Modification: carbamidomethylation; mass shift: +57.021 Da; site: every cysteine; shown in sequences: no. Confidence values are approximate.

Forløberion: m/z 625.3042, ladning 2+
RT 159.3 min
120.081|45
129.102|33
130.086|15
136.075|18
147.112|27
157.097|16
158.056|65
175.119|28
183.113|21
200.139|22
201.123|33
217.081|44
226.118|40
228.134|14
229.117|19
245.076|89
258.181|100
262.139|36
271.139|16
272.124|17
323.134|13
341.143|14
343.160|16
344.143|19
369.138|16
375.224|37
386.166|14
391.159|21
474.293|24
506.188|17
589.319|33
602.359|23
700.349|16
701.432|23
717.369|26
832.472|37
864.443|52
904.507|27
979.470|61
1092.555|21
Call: (+43.01)-NLDFQDVLDK (99%)
Modifications: carbamylation on the N-terminus | Calculated mass: 1248.5986 Da | Precursor mass error: -3.8 ppm | Explained intensity: 53% | Backbone bonds with an ion: 9 of 9 | Precursor neutral mass: 1248.594 Da | Residues whose order the peaks leave open: none
Annotation: 120.081: immonium F | 129.102: y1-H2O | 130.086: y1-NH3 | 147.112: y1 | 158.056: b1 | 201.123: int(LD-CO) | 229.117: int(LD) | 262.139: y2 | 271.139: b2 | 343.160: int(QDV) | 369.138: b3-NH3 | 375.224: y3 | 386.166: b3 | 391.159: int(DFQ) | 474.293: y4 | 506.188: int(DFQD) | 589.319: y5 | 700.349: y6-NH3 | 717.369: y6 | 864.443: y7 | 979.470: y8 | 1092.555: y9

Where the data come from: Source organism: Homo sapiens. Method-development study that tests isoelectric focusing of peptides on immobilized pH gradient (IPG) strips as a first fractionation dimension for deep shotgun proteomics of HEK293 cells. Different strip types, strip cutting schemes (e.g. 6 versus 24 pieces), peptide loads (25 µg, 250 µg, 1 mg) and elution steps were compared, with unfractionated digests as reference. Recorded for this sample: run type: fraction series; strain: HEK293; material: cells; dose: 250 µg peptide; fraction: 01. Proteins were cut into peptides with trypsin. Note that fragmentation was by HCD.